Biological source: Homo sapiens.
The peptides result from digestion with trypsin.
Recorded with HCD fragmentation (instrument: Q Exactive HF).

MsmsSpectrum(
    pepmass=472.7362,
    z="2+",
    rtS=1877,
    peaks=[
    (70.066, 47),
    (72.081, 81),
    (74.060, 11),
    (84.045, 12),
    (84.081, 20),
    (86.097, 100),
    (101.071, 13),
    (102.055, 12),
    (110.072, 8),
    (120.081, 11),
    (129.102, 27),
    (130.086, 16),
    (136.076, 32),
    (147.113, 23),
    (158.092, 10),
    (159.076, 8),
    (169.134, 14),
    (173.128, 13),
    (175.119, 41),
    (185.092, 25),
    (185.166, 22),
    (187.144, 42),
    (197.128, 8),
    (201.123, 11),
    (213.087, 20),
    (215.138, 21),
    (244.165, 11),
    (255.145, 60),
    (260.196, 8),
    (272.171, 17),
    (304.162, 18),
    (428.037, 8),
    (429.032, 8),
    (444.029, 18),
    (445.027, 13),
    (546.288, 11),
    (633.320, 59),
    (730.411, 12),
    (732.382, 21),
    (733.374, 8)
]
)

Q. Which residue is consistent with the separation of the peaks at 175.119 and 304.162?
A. The observed gap, 129.043, agrees with the residue mass of glutamate (E), 129.043.

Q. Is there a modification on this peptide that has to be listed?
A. No, nothing to report.

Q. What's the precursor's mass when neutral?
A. Using (m/z − 1.00728) × 2, the mass is 943.458 Da.

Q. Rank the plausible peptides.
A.
1. DPVSIEER | 0.99

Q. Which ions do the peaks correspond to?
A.
70.07,Imm-P
72.08,Imm-V
84.05,Imm-E-H2O
86.10,Imm-L/I
102.06,Imm-E
158.09,y1-NH3
169.13,internal PV-CO
173.13,internal SI-CO
175.12,y1
185.09,a2
197.13,internal PV
201.12,internal SI
213.09,b2
304.16,y2
546.29,y4
633.32,y5
732.38,y6

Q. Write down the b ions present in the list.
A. b2.

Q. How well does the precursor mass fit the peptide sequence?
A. The error is -3.4 ppm, given a calculated m/z of 472.7378.

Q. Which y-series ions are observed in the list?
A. y1, y2, y4, y5 and y6.

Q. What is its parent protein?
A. Eukaryotic translation initiation factor 3 subunit B (EIF3B, P55884), residues 325 to 332.